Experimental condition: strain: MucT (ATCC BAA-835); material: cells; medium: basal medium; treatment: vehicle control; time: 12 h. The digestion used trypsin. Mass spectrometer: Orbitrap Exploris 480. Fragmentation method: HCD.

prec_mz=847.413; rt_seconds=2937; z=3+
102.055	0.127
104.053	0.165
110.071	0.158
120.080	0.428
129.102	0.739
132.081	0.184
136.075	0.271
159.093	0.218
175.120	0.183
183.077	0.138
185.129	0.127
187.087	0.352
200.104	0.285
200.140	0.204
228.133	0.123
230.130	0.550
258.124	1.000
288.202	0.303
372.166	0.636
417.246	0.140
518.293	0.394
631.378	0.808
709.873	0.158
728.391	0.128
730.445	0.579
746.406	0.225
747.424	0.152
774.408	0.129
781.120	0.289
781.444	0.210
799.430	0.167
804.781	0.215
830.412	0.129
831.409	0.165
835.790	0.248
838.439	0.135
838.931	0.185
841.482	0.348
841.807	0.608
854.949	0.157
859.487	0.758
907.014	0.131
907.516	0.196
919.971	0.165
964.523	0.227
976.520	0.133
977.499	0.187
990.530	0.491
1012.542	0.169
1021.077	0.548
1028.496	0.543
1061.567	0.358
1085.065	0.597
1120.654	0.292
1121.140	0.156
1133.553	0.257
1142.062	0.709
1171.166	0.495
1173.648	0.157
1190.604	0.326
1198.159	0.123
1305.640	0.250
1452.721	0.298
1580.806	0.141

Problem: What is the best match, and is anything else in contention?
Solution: AWNLCDEKKFDEAMEVLTELR, secure

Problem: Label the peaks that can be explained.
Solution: 102.055 is immonium E | 104.053 is immonium M | 120.080 is immonium F | 159.093 is immonium W | 175.120 is y1 | 200.140 is int NL-CO | 228.133 is int NL | 230.130 is a2 | 258.124 is b2 | 288.202 is y2 | 372.166 is b3 | 417.246 is y3 | 518.293 is y4 | 631.378 is y5 | 730.445 is y6 | 841.482 is y7-H2O | 854.949 is y14(2+) | 859.487 is y7 | 990.530 is y8 | 1028.496 is y17(2+) | 1061.567 is y9 | 1133.553 is y19-NH3(2+) | 1142.062 is y19(2+) | 1190.604 is y10 | 1305.640 is y11 | 1452.721 is y12 | 1580.806 is y13

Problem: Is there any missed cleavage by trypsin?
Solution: 2 found, after K8 and K9.

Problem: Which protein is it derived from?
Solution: Uncharacterized protein (Amuc_1473, B2UL22), residues 329 to 349.

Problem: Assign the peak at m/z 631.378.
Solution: m/z 631.378 is y5: the last 5 residues (LTELR), charge 1+.

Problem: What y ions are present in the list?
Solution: y1, y2, y3, y4, y5, y6, y7, y8, y9, y10, y11, y12, y13, y14, y17 and y19.